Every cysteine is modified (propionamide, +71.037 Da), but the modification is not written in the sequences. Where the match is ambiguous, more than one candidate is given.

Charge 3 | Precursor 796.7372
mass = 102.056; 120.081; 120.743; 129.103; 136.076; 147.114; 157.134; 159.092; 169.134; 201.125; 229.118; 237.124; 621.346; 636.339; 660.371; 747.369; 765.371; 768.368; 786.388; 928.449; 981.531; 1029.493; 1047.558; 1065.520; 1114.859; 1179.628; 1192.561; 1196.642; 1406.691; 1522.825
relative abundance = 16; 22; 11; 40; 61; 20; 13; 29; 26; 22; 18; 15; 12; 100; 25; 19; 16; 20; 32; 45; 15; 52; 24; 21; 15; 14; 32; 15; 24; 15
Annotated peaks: {"y1": 147.11, "y6": 636.34, "y8": 928.45, "y9": 1029.49, "y10": 1192.56, "y12": 1406.69, "b2": 229.12, "b6": 786.39, "b10": 1196.64, "y1-H2O": 129.10, "y7-H2O": 747.37, "b6-H2O": 768.37, "b10-NH3": 1179.63, "a1": 102.06, "a2": 201.13, "immonium F": 120.08, "immonium Y": 136.08, "immonium W": 159.09}
What it could be:
1. EVWEKNPVTLYTYEPGSTFK [very likely, 90%]
Chemical formula: C112H162N24O34
Error: +8.9 ppm
Bond coverage: 8 of 19
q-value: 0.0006
From protein: Stage V sporulation protein D (Sporulation-specific penicillin-binding protein) (SAMN02745219_00367, A0A1M6BAJ0)
Precursor neutral mass: 2387.190 Da

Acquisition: organism=Desulfofundulus sp. TPOSR. Sample conditions: strain: TPOSR (DSM 110707); genome: GCF_011393055.1; material: cells; treatment: lactate (20 mM) as electron donor; time: mid-exponential phase. The protease used was trypsin. Measured on Orbitrap Exploris 480 (HCD).